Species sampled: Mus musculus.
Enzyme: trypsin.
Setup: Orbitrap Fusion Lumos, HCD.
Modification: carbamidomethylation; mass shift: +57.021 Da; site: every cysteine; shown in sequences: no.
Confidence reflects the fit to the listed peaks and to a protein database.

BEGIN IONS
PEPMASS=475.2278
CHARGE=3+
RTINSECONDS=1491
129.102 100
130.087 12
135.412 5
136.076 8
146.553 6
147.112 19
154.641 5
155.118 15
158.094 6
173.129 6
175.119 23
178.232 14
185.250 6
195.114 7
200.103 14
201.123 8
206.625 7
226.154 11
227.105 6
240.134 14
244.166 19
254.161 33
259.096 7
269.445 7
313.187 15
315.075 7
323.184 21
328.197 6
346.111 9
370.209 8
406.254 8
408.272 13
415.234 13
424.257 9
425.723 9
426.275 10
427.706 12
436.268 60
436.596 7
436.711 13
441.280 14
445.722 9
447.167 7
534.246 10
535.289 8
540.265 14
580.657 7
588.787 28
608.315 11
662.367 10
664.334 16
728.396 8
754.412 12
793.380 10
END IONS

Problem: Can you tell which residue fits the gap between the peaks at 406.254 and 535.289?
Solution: A gap of 129.035 fits glutamate (E), residue mass 129.043.

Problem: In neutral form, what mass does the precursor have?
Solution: 1422.662 Da, found by subtracting 1.00728 from the m/z and multiplying the difference by 3.

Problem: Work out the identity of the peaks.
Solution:
- 129.102: y1-H2O
- 130.087: y1-NH3
- 147.112: y1
- 195.114: y3-NH3++
- 254.161: b2
- 323.184: b3-H3PO4
- 406.254: y3
- 436.268: b4-H3PO4
- 436.711: y7-H2O++
- 445.722: y7++
- 534.246: b4
- 535.289: y4
- 662.367: b6-H3PO4
- 664.334: y5
- 793.380: y6

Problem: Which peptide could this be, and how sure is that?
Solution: RPS[+79.9663]LPEEEKMK - 0.99